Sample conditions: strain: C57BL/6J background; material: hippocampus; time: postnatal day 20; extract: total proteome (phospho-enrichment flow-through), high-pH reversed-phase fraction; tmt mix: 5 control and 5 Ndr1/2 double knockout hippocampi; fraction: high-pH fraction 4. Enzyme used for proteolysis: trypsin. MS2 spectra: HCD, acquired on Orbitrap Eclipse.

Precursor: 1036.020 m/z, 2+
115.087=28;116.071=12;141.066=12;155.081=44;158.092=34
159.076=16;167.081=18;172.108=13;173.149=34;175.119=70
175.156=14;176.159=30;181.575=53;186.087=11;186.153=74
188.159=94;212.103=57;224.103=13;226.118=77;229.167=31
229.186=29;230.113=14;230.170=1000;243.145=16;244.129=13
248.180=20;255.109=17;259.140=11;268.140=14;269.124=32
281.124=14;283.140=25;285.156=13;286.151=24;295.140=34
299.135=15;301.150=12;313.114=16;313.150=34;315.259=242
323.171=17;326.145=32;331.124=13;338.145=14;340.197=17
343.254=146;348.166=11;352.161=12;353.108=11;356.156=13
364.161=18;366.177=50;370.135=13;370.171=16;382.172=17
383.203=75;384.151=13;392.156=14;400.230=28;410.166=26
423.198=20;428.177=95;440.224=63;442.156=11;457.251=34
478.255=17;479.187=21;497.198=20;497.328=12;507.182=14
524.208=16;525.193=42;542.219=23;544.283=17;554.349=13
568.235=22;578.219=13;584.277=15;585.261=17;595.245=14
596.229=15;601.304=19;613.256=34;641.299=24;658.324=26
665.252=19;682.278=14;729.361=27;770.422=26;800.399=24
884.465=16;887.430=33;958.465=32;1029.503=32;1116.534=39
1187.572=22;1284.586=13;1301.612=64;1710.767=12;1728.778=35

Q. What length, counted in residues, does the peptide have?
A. Residues: 21.

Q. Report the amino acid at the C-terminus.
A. Arginine, R.

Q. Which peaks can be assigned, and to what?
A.
175.119	y1
400.230	y3
457.251	y4
544.283	y5
601.304	y6
658.324	y7
729.361	y8
800.399	y9
887.430	y10
958.465	y11
1029.503	y12
1116.534	y13
1187.572	y14
1301.612	y15
1728.778	y20
343.254	b1
497.328	b3
554.349	b4
770.422	b6
884.465	b7
158.092	y1-NH3
286.151	y2-NH3
383.203	y3-NH3
440.224	y4-NH3
584.277	y6-NH3
641.299	y7-NH3
1284.586	y15-NH3
1710.767	y20-H2O
315.259	a1
186.087	internal-AGG
212.103	internal-PGG
230.113	internal-ASA
283.140	internal-GPQ
299.135	internal-GSGP
301.150	internal-ASAA
313.114	internal-TDN-H2O
313.150	internal-PGGT
331.124	internal-TDN
370.171	internal-SGPQ
428.177	internal-PGGTD
542.219	internal-PGGTDN
230.170	intact tag

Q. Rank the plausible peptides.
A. [TMT6plex]-LPGGTDNASAASAAGGSGPQR 99%

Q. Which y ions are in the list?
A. y1, y3, y4, y5, y6, y7, y8, y9, y10, y11, y12, y13, y14, y15 and y20.